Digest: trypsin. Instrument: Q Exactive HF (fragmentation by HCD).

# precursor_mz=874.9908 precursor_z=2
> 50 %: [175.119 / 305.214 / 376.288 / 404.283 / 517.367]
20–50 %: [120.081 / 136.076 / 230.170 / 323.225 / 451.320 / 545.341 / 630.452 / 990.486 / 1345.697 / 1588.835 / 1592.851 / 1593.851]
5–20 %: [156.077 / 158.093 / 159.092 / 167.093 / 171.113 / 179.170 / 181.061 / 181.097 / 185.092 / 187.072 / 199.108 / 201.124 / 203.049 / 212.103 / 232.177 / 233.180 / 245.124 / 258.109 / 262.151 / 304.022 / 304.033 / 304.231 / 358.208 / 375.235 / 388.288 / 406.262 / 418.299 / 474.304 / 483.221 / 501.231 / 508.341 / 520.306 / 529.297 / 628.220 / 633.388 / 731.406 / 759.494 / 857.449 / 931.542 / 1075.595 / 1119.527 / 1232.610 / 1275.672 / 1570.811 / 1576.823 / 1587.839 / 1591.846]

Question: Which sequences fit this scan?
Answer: [TMTpro]-VLIEDGSGEAVLSR (99%)

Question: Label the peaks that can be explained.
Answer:
b1: 404.283
intact tag: 305.214
b2: 517.367
y1: 175.119
a1: 376.288
y5: 545.341
y13: 1345.697
b3: 630.452
y10: 990.486
y11: 1119.527
y12: 1232.610
b4: 759.494
y1-NH3: 158.093
y9-H2O: 857.449
y2-NH3: 245.124
y3-NH3: 358.208
GEA internal: 258.109
y3: 375.235
y7: 731.406
GE internal: 187.072
y2: 262.151
AV internal: 171.113
b10: 1275.672
b8: 1075.595
b6: 931.542
y4: 474.304
LS internal: 201.124

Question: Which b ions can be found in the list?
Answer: b1, b2, b3, b4, b6, b8 and b10.

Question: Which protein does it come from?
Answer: Complement C3 (C3, P01026), residues 291 to 304.

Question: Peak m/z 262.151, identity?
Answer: The ion observed at m/z 262.151 is y2. It represents the last 2 residues (SR), charge 1+.

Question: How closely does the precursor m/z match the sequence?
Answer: Using the theoretical m/z of 874.9893, one obtains an error of +1.7 ppm.